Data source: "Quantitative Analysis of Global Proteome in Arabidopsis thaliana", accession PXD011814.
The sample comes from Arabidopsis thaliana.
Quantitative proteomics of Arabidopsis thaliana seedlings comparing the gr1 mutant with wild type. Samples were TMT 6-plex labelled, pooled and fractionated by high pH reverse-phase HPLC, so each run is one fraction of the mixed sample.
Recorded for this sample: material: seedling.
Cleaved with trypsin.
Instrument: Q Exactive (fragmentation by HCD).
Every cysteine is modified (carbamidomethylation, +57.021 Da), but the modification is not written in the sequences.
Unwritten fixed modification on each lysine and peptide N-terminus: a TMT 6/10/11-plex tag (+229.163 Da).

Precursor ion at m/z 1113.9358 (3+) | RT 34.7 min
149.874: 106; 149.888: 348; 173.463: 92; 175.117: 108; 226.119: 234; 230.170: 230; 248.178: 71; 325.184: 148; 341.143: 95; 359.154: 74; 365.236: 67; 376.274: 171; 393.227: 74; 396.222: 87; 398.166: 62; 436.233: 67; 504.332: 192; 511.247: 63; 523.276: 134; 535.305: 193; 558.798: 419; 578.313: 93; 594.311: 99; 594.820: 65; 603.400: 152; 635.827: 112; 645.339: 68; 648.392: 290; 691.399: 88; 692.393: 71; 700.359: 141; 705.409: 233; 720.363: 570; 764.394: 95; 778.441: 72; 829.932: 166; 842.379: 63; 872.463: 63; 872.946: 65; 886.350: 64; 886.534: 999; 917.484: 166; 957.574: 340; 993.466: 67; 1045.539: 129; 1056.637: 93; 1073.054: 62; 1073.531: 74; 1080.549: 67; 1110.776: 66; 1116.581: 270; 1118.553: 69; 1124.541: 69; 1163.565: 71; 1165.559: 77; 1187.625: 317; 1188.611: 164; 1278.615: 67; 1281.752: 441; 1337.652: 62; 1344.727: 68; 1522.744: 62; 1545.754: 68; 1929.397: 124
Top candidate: SAFLGPDQAATEQLLATDPQVAPWVQK (prob. 0.99)
Elemental formula: C146[13C]8H241N35[15N]2O45
Backbone bonds with an ion: 15 of 26
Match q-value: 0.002
Measured neutral mass: 3338.786 Da
Specificity: one end was not made by the enzyme
Order taken from the database: S1-F3, P6-D7, T11-Q13, L14-D18, P19-Q20, P23-W24
Peak labels:
y1 376.274
y2 504.332
y3 603.400
y5 886.534
y6 957.574
y7 1056.637
y9 1281.752
b3 535.305
b4 648.392
b5 705.409
b7 917.484
b8 1045.539
b9 1116.581
b10 1187.625
b13 1545.754
PQ internal 226.119
PQV internal 325.184
PDQ internal 341.143
TEQ internal 359.154
PQVA internal 396.222
GPDQ internal 398.166
intact tag 230.170